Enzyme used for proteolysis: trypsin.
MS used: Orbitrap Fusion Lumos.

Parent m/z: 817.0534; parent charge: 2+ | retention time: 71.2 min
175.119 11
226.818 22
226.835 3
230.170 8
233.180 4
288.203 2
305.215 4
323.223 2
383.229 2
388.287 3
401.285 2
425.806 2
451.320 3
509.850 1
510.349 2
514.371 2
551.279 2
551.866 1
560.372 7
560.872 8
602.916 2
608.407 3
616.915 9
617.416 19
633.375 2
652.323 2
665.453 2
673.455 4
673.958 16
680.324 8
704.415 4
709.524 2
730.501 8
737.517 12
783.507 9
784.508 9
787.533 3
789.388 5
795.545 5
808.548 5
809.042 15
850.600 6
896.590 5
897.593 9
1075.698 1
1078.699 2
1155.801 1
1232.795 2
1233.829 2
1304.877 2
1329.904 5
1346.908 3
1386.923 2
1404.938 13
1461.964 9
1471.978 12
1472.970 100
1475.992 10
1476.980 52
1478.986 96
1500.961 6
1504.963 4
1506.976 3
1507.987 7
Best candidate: (tmtpro)-K(tmtpro)LPATIILR
Match probability: 0.90
Could also be: nothing close
Modified residues: a TMTpro tag on the N-terminus and a TMTpro tag on K1; Molecular formula: C64[13C]14H139N15[15N]4O17; Theoretical neutral mass: 1632.0947 Da; Error: -1.5 ppm; Residues whose order the peaks leave open: P3-A4
Assignments: y1 (175.119) | y2 (288.203) | tag ion (305.215) | y3 (401.285) | b4^2 (509.850) | y4 (514.371) | b5^2 (560.372) | b5^2+i (560.872) | b6-NH3^2 (608.407) | b6^2 (616.915) | b7^2 (673.455) | a1 (709.524) | b1 (737.517) | y7 (783.507) | p-NH3^2 (808.548) | b2 (850.600) | y8 (896.590)